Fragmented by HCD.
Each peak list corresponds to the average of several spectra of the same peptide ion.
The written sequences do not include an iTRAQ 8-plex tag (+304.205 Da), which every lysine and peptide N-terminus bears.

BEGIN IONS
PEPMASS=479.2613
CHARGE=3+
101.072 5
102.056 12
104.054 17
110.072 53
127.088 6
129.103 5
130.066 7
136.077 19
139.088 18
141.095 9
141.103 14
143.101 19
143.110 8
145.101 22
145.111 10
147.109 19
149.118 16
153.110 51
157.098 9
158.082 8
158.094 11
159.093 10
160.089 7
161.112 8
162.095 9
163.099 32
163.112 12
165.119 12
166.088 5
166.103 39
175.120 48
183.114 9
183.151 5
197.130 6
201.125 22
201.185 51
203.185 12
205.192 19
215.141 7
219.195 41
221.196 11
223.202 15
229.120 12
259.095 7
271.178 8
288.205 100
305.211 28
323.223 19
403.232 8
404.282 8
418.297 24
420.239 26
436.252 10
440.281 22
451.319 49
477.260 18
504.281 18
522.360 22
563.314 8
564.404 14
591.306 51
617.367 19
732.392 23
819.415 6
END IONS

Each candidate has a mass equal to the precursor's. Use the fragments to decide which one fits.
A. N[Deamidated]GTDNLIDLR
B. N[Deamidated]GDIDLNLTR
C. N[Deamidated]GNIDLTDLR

Select C (N[Deamidated]GNIDLTDLR). Matched ions (b and y): 5 for A, 3 for B and 10 for C.

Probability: 99%
Ion assignments:
288.205	y2
591.306	b3
175.120	y1
305.211	cleaved tag
420.239	b1
732.392	y6
617.367	y5
477.260	b2
504.281	y4
158.094	y1-NH3
403.232	y3
271.178	y2-NH3
563.314	a3
819.415	b5